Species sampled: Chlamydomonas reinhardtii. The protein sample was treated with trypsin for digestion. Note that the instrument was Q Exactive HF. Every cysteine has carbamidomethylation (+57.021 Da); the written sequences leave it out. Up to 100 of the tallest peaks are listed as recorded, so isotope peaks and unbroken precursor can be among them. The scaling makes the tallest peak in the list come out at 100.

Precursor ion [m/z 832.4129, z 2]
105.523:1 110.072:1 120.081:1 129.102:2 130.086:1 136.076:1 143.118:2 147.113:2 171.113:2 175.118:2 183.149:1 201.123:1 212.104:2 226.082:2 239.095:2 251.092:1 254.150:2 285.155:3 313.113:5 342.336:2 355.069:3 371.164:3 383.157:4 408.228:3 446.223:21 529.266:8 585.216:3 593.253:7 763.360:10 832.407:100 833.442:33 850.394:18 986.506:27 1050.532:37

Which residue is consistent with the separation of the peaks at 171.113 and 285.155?
Between the peaks lies a gap of 114.042, matching asparagine (N), for which the residue mass is 114.043.

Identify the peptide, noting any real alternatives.
1. AVNESISLSGIM[Oxidation]PSDK, 0.99

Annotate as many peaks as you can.
129.102 -> y1-H2O, 130.086 -> y1-NH3, 143.118 -> a2, 147.113 -> y1, 171.113 -> b2, 201.123 -> internal SI, 285.155 -> b3, 446.223 -> y4, 593.253 -> y5, 763.360 -> y7, 832.407 -> precursor^2, 850.394 -> y8, 986.506 -> y10-CH4SO

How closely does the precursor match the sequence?
theoretical_mz=832.4140; error=-1.3 ppm.